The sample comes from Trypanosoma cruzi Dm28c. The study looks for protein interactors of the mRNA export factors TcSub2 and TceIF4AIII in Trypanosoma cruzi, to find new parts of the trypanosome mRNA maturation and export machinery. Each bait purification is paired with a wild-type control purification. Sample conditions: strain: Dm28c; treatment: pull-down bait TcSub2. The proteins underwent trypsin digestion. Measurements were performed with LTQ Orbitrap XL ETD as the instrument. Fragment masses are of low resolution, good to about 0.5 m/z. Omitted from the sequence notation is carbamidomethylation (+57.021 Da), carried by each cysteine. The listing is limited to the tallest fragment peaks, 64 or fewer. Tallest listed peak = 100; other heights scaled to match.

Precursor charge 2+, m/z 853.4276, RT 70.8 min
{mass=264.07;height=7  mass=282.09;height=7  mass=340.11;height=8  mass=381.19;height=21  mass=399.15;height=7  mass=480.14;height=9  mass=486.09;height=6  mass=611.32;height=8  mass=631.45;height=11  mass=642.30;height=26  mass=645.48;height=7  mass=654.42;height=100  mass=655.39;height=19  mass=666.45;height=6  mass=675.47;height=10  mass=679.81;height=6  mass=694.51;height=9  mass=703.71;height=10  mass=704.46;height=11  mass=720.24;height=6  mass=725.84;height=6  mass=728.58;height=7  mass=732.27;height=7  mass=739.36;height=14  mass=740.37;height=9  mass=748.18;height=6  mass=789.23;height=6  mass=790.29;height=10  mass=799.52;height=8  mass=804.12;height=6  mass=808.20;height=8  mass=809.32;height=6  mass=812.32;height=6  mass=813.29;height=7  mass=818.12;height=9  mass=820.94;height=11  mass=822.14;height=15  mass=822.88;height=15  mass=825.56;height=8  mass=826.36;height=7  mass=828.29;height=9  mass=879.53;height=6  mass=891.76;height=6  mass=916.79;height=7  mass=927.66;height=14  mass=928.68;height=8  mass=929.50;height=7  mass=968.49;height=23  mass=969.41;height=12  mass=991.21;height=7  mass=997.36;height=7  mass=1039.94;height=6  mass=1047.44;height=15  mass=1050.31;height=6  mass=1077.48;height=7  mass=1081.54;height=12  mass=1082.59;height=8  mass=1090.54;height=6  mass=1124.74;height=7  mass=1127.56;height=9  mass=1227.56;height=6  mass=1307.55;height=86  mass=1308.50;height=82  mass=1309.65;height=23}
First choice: [Acetyl]-GLSVPELTQQMFDAK (prob. 75%)
Measured neutral mass: 1704.841 Da
Marked peaks: y4 480.14, y5 611.32, y6 739.36, y8 968.49, y9 1081.54, y11 1307.55, y11^2 654.42, y14^2 804.12, b4 399.15, b3-H2O 282.09, b4-H2O 381.19, b10-H2O 1077.48, y8 13C 969.41, y9 13C 1082.59, y11 13C 1308.50